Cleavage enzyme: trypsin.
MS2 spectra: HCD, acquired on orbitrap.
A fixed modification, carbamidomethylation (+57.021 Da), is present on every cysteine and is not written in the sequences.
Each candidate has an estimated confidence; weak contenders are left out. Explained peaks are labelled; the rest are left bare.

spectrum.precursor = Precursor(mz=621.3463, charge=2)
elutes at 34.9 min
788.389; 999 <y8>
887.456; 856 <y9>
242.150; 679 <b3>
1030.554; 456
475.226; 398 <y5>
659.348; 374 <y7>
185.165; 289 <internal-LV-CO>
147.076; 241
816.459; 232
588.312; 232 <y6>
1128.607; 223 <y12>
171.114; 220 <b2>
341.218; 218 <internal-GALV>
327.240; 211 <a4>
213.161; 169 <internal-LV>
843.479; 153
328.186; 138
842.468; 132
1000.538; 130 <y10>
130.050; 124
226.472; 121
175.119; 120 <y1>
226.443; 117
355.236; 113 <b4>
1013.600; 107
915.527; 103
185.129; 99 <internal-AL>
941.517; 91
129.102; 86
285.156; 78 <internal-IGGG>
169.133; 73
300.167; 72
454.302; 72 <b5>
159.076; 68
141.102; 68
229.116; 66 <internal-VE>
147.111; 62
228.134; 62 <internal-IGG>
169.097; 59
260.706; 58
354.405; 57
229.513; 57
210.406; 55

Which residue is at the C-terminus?
Arginine, R.

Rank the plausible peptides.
{"IGALVEAIGGGER": "99%"}

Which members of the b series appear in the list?
b2, b3, b4 and b5.

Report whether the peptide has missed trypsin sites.
Count: 0.

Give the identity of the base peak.
The peak at m/z 788.389 is y8: the last 8 residues (EAIGGGER), charge 1+.